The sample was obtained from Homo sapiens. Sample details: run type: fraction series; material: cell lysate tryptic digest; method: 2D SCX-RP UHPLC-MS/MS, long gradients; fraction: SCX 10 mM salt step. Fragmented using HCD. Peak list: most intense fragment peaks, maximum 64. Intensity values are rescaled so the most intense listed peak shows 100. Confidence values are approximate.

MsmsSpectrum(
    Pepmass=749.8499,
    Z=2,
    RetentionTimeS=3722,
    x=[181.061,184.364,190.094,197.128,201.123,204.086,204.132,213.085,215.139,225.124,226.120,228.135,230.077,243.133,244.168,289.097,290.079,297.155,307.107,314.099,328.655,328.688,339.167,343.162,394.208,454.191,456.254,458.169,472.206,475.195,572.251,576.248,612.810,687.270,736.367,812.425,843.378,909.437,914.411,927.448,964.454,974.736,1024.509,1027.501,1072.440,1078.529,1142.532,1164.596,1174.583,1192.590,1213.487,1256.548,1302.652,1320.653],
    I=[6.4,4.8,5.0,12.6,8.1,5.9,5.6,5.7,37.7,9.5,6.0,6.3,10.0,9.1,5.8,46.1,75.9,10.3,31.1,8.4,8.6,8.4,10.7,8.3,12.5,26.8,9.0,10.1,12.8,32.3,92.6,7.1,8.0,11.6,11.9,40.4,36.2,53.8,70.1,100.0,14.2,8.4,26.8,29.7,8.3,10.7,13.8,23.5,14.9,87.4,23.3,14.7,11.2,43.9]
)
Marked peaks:
307.107 y2 +QC(cam)
475.195 y4 +PA
572.251 y5 +P
687.270 y6 +D
843.378 y7 +R
914.411 y8 +A
1027.501 y9 +L
1142.532 y10 +D
1256.548 y11 +N
243.133 b2 +EL
472.206 b4 +ND
812.425 b7 +LAR
927.448 b8 +D
1024.509 b9 +P
1192.590 b11 +PA
1320.653 b12 +Q
289.097 y2-18
290.079 y2-17
458.169 y4-17
225.124 b2-18
339.167 b3-18
454.191 b4-18
909.437 b8-18
1174.583 b11-18
1302.652 b12-18
215.139 a2
1164.596 a11
213.085 DP internal
228.135 LN internal
230.077 ND internal
297.155 PAQ internal
343.162 LND internal
394.208 PPAQ internal
456.254 DLAR internal
Call: ELNDLARDPPAQC(cam), secure, 99%
Mods: carbamidomethylation on C13; Chemical formula: C61H99N19O23S; Calculated monoisotopic mass: 1497.6882 Da; Mass error: -2.0 ppm; Matched intensity: 85%; Bonds covered: 10 of 12; Measured neutral mass: 1497.685 Da; Order not fixed by the main ion series: E1-L2, P10-A11